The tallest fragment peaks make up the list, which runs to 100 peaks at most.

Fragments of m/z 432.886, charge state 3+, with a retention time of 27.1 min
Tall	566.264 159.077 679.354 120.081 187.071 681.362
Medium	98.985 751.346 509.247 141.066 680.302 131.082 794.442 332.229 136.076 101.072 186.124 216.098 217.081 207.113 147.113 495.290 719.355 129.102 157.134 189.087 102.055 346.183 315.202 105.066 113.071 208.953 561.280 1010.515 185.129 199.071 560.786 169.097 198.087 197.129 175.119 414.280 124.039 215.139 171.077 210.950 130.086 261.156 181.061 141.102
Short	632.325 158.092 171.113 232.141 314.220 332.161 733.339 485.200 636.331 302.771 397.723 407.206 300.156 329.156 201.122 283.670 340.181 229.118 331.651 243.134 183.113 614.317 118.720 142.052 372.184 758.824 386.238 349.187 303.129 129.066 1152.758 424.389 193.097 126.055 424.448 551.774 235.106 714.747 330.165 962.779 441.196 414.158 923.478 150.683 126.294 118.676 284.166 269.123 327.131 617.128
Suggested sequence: ASQSEIDAYK[+57.0215]K
P(correct): 0.90
PTMs: carbamidomethylation on K10 | Molecular formula: C55H89N15O21 | Theoretical neutral mass: 1295.6357 Da | Intensity explained: 32% | Backbone bonds with an ion: 9 of 10 | Organism: Drosophila melanogaster
Fragment ions: 159.08 -> b2, 681.36 -> y5, 141.07 -> b2-H2O, 131.08 -> a2, 794.44 -> y6, 332.23 -> y2, 136.08 -> immonium Y, 101.07 -> immonium Q, 147.11 -> y1, 495.29 -> y3, 129.10 -> y1-H2O, 102.06 -> immonium E, 315.20 -> y2-NH3, 561.28 -> y9-NH3 2+, 1010.52 -> y8, 560.79 -> y9-H2O 2+, 130.09 -> y1-NH3, 314.22 -> y2-H2O, 485.20 -> b5-H2O, 397.72 -> y6 2+, 300.16 -> int IDA, 283.67 -> y4 2+, 303.13 -> int SQS, 330.17 -> int SEI, 923.48 -> y7, 269.12 -> b3-H2O

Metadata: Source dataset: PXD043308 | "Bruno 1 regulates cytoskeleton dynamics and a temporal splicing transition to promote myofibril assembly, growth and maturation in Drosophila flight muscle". Sample from Drosophila melanogaster. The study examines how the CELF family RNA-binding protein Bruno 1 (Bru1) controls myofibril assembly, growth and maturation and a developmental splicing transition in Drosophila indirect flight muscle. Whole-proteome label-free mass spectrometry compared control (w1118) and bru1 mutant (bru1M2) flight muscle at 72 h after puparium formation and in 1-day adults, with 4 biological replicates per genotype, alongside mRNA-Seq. Digestion enzyme: trypsin. The instrument in this experiment was Q Exactive HF; ions were fragmented by HCD.